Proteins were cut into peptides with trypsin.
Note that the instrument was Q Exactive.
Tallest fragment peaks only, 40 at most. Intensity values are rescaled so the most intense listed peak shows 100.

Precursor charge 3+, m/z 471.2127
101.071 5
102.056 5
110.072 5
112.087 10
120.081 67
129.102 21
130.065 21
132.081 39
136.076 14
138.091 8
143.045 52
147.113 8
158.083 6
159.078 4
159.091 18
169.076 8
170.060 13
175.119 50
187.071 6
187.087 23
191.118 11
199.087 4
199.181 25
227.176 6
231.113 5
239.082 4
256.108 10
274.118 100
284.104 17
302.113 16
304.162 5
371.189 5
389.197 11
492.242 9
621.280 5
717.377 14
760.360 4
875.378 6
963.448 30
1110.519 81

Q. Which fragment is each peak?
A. 175.12 y1; 304.16 y2; 492.24 y4; 621.28 y5; 389.20 y6 2+; 963.45 y8; 1110.52 y9; 302.11 b2; 760.36 y6-NH3; 875.38 y7-NH3; 284.10 b2-H2O; 274.12 a2; 159.08 internal AD-CO; 187.07 internal AD; 102.06 Imm-E; 112.09 Imm-R-NH3; 120.08 Imm-F; 159.09 Imm-W

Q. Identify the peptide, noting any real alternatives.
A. DWFADRETSER (firm, 98%)

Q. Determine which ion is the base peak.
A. m/z 274.118 is due to a2, that is, the first 2 residues (DW), charge 1+, minus CO.